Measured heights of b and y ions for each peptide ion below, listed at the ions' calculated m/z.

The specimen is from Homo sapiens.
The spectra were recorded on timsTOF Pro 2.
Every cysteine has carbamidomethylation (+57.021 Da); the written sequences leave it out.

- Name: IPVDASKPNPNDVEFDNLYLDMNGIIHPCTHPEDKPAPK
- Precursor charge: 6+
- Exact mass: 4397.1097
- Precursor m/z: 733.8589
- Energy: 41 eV
# Peak m/z,I,label
147.113,100,y1
211.144,27,b2
244.166,20,y2
315.203,7,y3
412.255,18,y4
425.239,18,b4
540.350,16,y5
567.301,7,b11 2+
655.377,13,y6
757.364,12,y13 2+
784.420,21,y7
881.473,9,y8
1018.532,3,y9
1119.579,10,y10
1248.622,2,b12
1376.663,5,y12

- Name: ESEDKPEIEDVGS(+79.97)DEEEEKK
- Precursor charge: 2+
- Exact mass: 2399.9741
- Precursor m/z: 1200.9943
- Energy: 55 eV
# Peak m/z,I,label
147.113,100,y1
275.208,32,y2
346.124,52,b3
404.250,48,y3
461.151,65,b4
533.293,70,y4
589.246,62,b5
662.336,42,y5
686.299,37,b6
791.378,85,y6
815.342,62,b7
906.405,17,y7
928.426,44,b8
1057.468,70,b9
1073.403,40,y8
1130.425,54,y9
1172.495,55,b10
1229.493,30,y10
1344.520,58,y11
1473.563,40,y12
1586.647,8,y13
1715.689,46,y14
1812.742,25,y15

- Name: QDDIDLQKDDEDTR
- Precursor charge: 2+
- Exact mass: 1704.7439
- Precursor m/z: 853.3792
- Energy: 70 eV
# Peak m/z,I,label
276.167,100,y2
359.120,62,b3
391.194,29,y3
472.204,21,b4
520.236,43,y4
587.231,21,b5
635.263,29,y5
700.315,15,b6
750.290,42,y6
828.373,16,b7
878.385,29,y7
1006.444,21,y8
1119.528,21,y9
1186.522,7,b10
1234.555,29,y10
1315.565,16,b11
1347.639,8,y11
1430.592,4,b12
1462.666,7,y12
1531.639,7,b13
1577.693,8,y13

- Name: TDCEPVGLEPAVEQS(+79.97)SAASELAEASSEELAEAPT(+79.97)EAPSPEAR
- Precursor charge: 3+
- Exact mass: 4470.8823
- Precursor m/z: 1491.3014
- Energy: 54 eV
# Peak m/z,I,label
175.119,86,y1
472.251,78,y4
506.155,54,b4
567.745,64,y10 2+
603.208,43,b5
603.264,26,y11 2+
702.276,45,b6
727.373,33,y7
759.298,100,b7
824.367,42,y15 2+
872.382,96,b8
1001.424,48,b9
1011.439,40,y19 2+
1037.430,42,y9
1134.483,74,y10
1169.514,23,b11
1205.520,31,y11
1268.583,63,b12
1334.562,29,y12
1397.625,8,b13
1405.599,54,y13
1518.684,36,y14
1525.684,9,b14
1863.801,33,y17

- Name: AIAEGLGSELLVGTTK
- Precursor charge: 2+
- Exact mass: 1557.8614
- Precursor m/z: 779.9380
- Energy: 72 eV
# Peak m/z,I,label
185.128,23,b2
248.160,42,y2
256.166,52,b3
349.208,13,y3
385.208,14,b4
406.230,82,y4
442.230,19,b5
505.298,100,y5
555.314,10,b6
618.382,34,y6
699.367,13,b8
731.466,14,y7
828.410,8,b9
860.509,21,y8
941.494,11,b10
947.541,25,y9
1004.562,70,y10
1117.646,28,y11
1153.646,10,b12
1174.668,62,y12
1303.710,6,y13
1374.747,14,y14

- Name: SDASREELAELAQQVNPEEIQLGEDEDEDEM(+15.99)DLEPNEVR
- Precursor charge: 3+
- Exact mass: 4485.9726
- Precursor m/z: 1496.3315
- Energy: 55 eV
# Peak m/z,I,label
175.119,10,y1
517.273,46,y4
544.746,100,b10 2+
614.326,69,y5
743.368,63,y6
775.322,27,b7
814.400,34,b15 2+
856.452,35,y7
888.406,48,b8
959.443,27,b9
1088.485,32,b10
1118.515,30,y9
1139.469,20,y19 2+
1169.562,97,b21 2+
1201.570,25,b11
1247.557,18,y10
1400.665,31,b13
1528.724,50,b14
1627.792,24,b15
1741.835,65,b16
1758.758,37,b31 2+

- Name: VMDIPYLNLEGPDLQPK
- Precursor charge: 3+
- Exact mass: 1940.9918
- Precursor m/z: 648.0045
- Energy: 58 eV
# Peak m/z,I,label
231.116,47,b2
244.166,100,y2
346.143,61,b3
372.224,58,y3
459.227,42,b4
485.308,51,y4
556.280,43,b5
697.388,29,y6
719.343,54,b6
754.409,38,y7
883.452,37,y8
946.470,42,b8
996.536,31,y9
1110.579,17,y10
1223.663,36,y11
1483.779,16,y13

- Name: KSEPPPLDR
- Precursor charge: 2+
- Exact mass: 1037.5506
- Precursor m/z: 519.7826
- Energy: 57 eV
# Peak m/z,I,label
175.119,14,y1
290.146,16,y2
345.177,14,b3
403.230,21,y3
442.230,20,b4
500.283,29,y4
597.336,36,y5
636.335,16,b6
694.388,100,y6
823.431,3,y7
910.463,10,y8

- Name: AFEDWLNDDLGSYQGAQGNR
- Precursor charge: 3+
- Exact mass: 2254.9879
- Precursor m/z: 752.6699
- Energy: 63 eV
# Peak m/z,I,label
219.113,56,b2
289.162,54,y2
346.183,25,y3
463.182,68,b4
474.242,52,y4
545.279,68,y5
602.300,100,y6
649.262,20,b5
730.359,59,y7
762.346,36,b6
876.389,43,b7
893.422,8,y8
980.454,20,y9
1037.476,25,y10
1106.443,24,b9
1150.560,32,y11
1219.527,22,b10
1380.614,28,y13

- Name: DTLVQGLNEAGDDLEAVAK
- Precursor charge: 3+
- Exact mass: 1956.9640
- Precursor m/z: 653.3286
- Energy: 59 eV
# Peak m/z,I,label
217.082,100,b2
218.150,46,y2
317.218,56,y3
330.166,35,b3
388.255,70,y4
429.234,49,b4
459.232,55,y9 2+
517.298,79,y5
557.293,26,b5
614.314,32,b6
630.382,64,y6
727.398,37,b7
745.409,84,y7
841.441,26,b8
860.436,46,y8
917.457,58,y9
970.484,44,b9
988.495,63,y10
1041.521,15,b10
1117.537,33,y11
1213.570,27,b12
1231.580,26,y12
1328.596,37,b13
1344.664,25,y13
1401.686,32,y14
1529.744,27,y15

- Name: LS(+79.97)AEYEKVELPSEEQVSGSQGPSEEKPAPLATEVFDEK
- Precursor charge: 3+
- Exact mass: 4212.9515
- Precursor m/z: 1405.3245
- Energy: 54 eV
# Peak m/z,I,label
147.113,33,y1
276.155,13,y2
391.182,62,y3
451.189,43,b7 2+
481.169,48,b4
538.251,59,y4
574.795,61,y10 2+
637.319,100,y5
644.233,35,b5
670.313,32,b11 2+
722.888,43,y13 2+
766.362,21,y6
787.409,6,y14 2+
867.409,36,y7
901.370,41,b7
938.447,17,y8
943.973,30,y17 2+
972.483,26,y18 2+
1000.439,25,b8
1036.513,40,y19 2+
1051.531,34,y9
1080.029,37,y20 2+
1108.540,26,y21 2+
1129.481,25,b9
1148.583,57,y10
1152.056,42,y22 2+
1201.590,42,y23 2+
1242.565,34,b10
1265.619,41,y24 2+
1316.673,76,y12
1330.140,59,y25 2+
1438.178,14,y27 2+
1444.768,48,y13
1486.704,70,y28 2+
1543.246,37,y29 2+
1555.693,37,b13
1573.811,19,y14
1607.767,51,y30 2+
1657.302,14,y31 2+
1702.853,17,y15
1721.349,23,y32 2+
1785.870,19,y33 2+
1789.885,38,y16
1838.861,40,b34 2+
1867.402,16,y34 2+
1912.396,17,b35 2+
1931.923,46,y35 2+
1943.960,19,y18
1998.894,27,b17

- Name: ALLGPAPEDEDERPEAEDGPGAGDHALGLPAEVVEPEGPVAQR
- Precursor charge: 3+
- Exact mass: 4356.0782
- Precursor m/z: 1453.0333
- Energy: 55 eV
# Peak m/z,I,label
452.287,77,b5
523.324,38,b6
570.336,14,y5
627.357,73,y6
853.453,83,y8
1081.564,73,y10
1237.558,69,b12
1263.554,50,b25 2+
1269.633,47,y26 2+
1299.073,89,b26 2+
1309.675,77,y12
1393.659,50,b13
1440.668,61,b29 2+
1477.765,98,y14
1590.849,41,y15
1647.870,53,y16
1690.792,78,b16
1747.327,100,y34 2+
1760.954,56,y17
1804.840,61,y35 2+
1865.871,33,b37 2+
1934.861,70,b18